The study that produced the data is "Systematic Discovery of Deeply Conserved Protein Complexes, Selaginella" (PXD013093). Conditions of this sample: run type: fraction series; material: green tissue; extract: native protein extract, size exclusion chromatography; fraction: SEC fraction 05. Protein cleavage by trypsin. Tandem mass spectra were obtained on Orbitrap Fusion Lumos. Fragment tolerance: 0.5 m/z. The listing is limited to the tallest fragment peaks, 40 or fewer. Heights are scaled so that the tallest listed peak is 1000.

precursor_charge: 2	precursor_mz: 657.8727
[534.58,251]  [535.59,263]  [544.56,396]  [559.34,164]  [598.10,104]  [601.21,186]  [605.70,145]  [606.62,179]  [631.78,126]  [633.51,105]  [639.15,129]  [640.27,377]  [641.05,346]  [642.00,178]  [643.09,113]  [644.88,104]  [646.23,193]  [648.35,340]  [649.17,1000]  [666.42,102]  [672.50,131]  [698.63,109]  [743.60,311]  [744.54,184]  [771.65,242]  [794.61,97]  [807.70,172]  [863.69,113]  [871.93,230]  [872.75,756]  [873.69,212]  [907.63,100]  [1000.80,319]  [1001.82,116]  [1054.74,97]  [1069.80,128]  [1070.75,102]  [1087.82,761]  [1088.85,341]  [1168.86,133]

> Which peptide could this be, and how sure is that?
NLSQTNLNALVK - 99%

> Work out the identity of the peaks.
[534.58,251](n/a)  [535.59,263](n/a)  [544.56,396](y5 or b5)  [559.34,164](n/a)  [598.10,104](n/a)  [601.21,186](y11++)  [605.70,145](n/a)  [606.62,179](n/a)  [631.78,126](n/a)  [633.51,105](n/a)  [639.15,129](n/a)  [640.27,377](n/a)  [641.05,346](n/a)  [642.00,178](n/a)  [643.09,113](n/a)  [644.88,104](n/a)  [646.23,193](n/a)  [648.35,340](n/a)  [649.17,1000](precursor-H2O++)  [666.42,102](n/a)  [672.50,131](n/a)  [698.63,109](n/a)  [743.60,311](n/a)  [744.54,184](n/a)  [771.65,242](y7 or b7)  [794.61,97](n/a)  [807.70,172](n/a)  [863.69,113](n/a)  [871.93,230](n/a)  [872.75,756](y8)  [873.69,212](y8 13C)  [907.63,100](n/a)  [1000.80,319](y9)  [1001.82,116](y9 13C)  [1054.74,97](n/a)  [1069.80,128](b10)  [1070.75,102](n/a)  [1087.82,761](y10)  [1088.85,341](y10 13C)  [1168.86,133](b11)